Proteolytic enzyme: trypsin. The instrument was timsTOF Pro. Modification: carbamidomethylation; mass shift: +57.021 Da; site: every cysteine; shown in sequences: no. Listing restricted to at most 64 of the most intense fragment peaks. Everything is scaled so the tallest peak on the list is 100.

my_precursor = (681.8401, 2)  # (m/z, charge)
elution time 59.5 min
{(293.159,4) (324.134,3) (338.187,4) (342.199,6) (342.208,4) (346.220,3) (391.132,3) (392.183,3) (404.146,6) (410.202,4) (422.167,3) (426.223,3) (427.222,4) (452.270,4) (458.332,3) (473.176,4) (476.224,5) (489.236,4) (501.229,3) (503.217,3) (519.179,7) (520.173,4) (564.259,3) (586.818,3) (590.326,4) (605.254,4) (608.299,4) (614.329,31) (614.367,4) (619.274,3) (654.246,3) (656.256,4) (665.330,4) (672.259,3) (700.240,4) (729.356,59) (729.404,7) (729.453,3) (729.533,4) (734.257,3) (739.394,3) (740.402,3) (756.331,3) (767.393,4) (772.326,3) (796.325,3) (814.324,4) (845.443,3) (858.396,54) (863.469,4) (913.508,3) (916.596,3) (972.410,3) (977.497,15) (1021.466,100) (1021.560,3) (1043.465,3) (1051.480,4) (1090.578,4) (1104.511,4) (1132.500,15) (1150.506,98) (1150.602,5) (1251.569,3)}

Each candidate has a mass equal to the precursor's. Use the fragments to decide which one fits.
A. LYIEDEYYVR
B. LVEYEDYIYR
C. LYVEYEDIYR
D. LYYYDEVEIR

Option B: LVEYEDYIYR.

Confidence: high, 90%
Matched peaks: 338.187 y_2, 342.199 b_3, 392.183 VEY internal, 614.329 y_4, 729.356 y_5, 858.396 y_6, 1021.466 y_7, 1132.500 y_8-H2O, 1150.506 y_8